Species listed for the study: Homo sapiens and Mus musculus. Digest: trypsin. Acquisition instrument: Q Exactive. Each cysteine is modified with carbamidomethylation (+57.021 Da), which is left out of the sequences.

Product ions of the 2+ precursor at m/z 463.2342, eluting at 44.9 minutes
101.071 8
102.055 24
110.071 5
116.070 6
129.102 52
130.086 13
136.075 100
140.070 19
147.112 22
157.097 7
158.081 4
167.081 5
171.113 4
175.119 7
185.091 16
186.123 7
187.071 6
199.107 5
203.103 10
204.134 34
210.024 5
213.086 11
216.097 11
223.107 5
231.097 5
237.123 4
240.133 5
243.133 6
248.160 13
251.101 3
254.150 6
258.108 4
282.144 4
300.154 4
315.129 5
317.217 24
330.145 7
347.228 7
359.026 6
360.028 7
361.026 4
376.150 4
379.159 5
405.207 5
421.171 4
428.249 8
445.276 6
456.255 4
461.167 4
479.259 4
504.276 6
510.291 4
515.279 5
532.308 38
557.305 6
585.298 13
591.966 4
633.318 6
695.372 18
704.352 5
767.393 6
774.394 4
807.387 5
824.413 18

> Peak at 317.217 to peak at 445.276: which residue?
Gap 128.059: glutamine (Q), residue mass 128.059.

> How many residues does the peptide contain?
Peptide length = 8 residues.

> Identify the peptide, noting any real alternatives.
ETYSQLGK, secure

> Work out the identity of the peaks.
mz,ion
101.071,immonium Q
102.055,a1
129.102,y1-H2O
130.086,y1-NH3
136.075,immonium Y
147.112,y1
171.113,LG internal
186.123,y2-H2O
203.103,a2
204.134,y2
213.086,b2-H2O
216.097,SQ internal
223.107,YS-CO internal
231.097,b2
251.101,YS internal
317.217,y3
376.150,b3-H2O
379.159,YSQ internal
428.249,y4-NH3
445.276,y4
515.279,y5-NH3
532.308,y5
695.372,y6

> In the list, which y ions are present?
y1, y2, y3, y4, y5 and y6.

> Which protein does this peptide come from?
Myosin regulatory light chain 2, atrial isoform (MYL7, Q01449, Homo sapiens), residues 59 to 66.

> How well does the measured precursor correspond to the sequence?
The calculated value is m/z 463.2349, and the resulting error is -1.5 ppm.